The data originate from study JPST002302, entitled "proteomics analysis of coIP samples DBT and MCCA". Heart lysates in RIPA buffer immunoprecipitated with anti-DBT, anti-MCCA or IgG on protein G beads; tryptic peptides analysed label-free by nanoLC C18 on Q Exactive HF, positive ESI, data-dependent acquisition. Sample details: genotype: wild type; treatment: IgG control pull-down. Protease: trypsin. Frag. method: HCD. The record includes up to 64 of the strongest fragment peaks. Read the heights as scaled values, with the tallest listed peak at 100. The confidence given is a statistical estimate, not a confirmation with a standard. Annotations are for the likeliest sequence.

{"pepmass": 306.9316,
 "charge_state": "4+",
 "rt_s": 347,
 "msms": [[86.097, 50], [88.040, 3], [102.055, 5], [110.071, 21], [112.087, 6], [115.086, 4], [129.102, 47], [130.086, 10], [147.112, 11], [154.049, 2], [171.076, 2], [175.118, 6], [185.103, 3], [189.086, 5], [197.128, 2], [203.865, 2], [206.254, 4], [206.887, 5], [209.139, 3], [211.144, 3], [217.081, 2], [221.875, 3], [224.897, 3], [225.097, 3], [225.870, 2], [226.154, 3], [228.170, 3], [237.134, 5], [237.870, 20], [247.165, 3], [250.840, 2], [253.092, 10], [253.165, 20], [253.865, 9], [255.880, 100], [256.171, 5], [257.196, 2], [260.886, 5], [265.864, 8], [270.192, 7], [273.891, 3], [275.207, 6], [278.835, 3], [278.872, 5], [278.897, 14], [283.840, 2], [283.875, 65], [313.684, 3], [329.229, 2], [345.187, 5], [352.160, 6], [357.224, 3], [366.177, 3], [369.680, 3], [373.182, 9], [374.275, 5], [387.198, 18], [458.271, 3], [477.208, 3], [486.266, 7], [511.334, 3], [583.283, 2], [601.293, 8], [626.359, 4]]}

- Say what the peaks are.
  m/z 86.10: Imm-L/I
m/z 129.10: y1-H2O+
m/z 110.07: Imm-H
m/z 253.17: b2-NH3+
m/z 147.11: y1+
m/z 130.09: y1-NH3+
m/z 373.18: internal-RSE
m/z 486.27: b4+
m/z 270.19: b2+
m/z 112.09: Imm-R-NH3
m/z 275.21: y2+
m/z 352.16: internal-DHV
m/z 374.28: y3+
m/z 256.17: y4++
m/z 102.06: Imm-E
m/z 626.36: y5+
m/z 458.27: a4+
m/z 366.18: internal-IDH
m/z 511.33: y4+
m/z 313.68: y5++
m/z 88.04: Imm-D
m/z 357.22: b3+
m/z 257.20: y2-H2O+
m/z 329.23: a3+

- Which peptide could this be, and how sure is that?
  LRSEIDHVKK
ID confidence: 0.99
Alternative assignments: nothing close

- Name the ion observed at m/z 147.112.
  That peak, m/z 147.112, is y1+: the last residue (K), charge 1+.